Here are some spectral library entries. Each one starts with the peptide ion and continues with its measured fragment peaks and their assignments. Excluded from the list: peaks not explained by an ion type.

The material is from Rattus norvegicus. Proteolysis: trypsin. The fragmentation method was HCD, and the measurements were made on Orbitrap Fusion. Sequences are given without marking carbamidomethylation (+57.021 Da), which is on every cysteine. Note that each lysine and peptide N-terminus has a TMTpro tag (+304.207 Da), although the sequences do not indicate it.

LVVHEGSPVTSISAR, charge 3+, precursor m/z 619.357
pk 158.092 37 (y1-NH3)
pk 169.134 131 (internal PV-CO)
pk 175.119 160 (y1)
pk 197.128 54 (internal PV)
pk 201.123 18 (internal VT)
pk 229.130 25 (y2-NH3)
pk 237.135 39 (internal VH)
pk 239.114 51 (internal HE-CO)
pk 246.156 28 (y2)
pk 249.098 44 (internal HE-H2O)
pk 267.109 106 (internal HE)
pk 280.166 39 (internal PVT-H2O)
pk 284.160 23 (internal SPV)
pk 298.176 55 (internal PVT)
pk 305.214 60 (whole tag)
pk 306.120 39 (internal HEG-H2O)
pk 316.161 61 (y3-NH3)
pk 324.130 23 (internal HEG)
pk 333.188 49 (y3)
pk 341.182 20 (internal GSPV)
pk 366.177 25 (internal VHE)
pk 377.251 259 (b4²⁺)
pk 385.208 36 (internal SPVT)
pk 390.304 86 (a1)
pk 411.162 17 (internal HEGS)
pk 418.298 426 (b1)
pk 441.772 195 (b5²⁺)
pk 446.272 38 (y4)
pk 470.283 110 (b6²⁺)
pk 489.372 62 (a2)
pk 504.793 109 (b7-H2O²⁺)
pk 513.799 48 (b7²⁺)
pk 514.300 51 (b7²⁺+i)
pk 517.367 791 (b2)
pk 533.304 91 (y5)
pk 588.440 90 (a3)
pk 616.435 1000 (b3)
pk 634.352 236 (y6)
pk 733.420 94 (y7)
pk 753.495 31 (b4)
pk 812.461 21 (y8-H2O)
pk 813.449 23 (y8-NH3)
pk 830.473 406 (y8)
pk 917.505 93 (y9)
pk 956.516 36 (y10-H2O)
pk 974.526 353 (y10)
pk 1085.558 58 (y11-H2O)
pk 1103.569 223 (y11)
pk 1240.628 59 (y12)
Estimated confidence: confident, 99%